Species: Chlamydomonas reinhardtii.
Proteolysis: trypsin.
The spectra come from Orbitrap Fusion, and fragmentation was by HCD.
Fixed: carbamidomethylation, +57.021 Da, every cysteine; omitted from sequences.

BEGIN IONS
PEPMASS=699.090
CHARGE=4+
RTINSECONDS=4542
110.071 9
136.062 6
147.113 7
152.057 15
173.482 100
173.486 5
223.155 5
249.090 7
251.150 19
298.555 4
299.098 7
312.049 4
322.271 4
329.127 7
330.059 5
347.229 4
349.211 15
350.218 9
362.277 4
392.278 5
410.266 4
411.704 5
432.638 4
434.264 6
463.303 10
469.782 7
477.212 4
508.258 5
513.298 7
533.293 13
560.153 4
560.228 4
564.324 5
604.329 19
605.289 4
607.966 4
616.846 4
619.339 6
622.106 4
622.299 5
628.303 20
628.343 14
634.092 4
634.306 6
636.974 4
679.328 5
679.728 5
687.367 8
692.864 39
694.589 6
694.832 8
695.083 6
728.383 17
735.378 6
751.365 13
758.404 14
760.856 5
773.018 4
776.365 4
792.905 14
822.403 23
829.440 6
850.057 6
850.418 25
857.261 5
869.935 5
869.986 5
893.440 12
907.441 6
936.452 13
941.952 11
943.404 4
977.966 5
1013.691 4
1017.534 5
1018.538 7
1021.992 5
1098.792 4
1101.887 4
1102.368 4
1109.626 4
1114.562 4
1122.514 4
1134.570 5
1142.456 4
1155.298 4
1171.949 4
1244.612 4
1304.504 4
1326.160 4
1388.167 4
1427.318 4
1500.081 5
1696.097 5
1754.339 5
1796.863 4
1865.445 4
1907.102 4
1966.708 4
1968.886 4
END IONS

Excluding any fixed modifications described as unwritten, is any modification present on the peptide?
Yes. The peptide carries the following: oxidation on M21.

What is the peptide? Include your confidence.
HLVIPHLGASTEEAEDNSAAM[Oxidation]AADTVK (0.99)

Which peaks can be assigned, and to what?
147.11 -> y1 +K, 347.23 -> y3 +TV, 533.29 -> y5 +AD, 604.33 -> y6 +A, 751.37 -> y7 +M[Oxidation], 822.40 -> y8 +A, 411.70 -> y8(2+), 893.44 -> y9 +A, 251.15 -> b2 +HL, 350.22 -> b3 +V, 463.30 -> b4 +I, 349.21 -> b6(2+) +PH, 434.26 -> b8(2+) +LG, 469.78 -> b9(2+) +A, 513.30 -> b10(2+) +S, 628.34 -> b12(2+) +TE, 692.86 -> b13(2+) +E, 728.38 -> b14(2+) +A, 792.91 -> b15(2+) +E, 850.42 -> b16(2+) +D, 907.44 -> b17(2+) +N, 634.31 -> b18(3+) +S, 1021.99 -> b20(2+) +AA, 850.06 -> b25(3+), 687.37 -> y7-64, 758.40 -> y8-64, 829.44 -> y9-64, 619.34 -> b12-18(2+), 941.95 -> b18-18(2+), 977.97 -> b19-17(2+), 1122.51 -> b22-17(2+), 223.16 -> a2, 694.59 -> precursor-18(4+), 694.83 -> precursor-17(4+), 110.07 -> imm. H, 695.08 -> precursor-17(4+) M+1

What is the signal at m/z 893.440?
The m/z 893.440 peak is y9, meaning the last 9 residues (AAMAADTVK), charge 1+.

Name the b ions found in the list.
b2, b3, b4, b6, b8, b9, b10, b12, b13, b14, b15, b16, b17, b18, b20 and b25.

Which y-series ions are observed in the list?
y1, y3, y5, y6, y7, y8 and y9.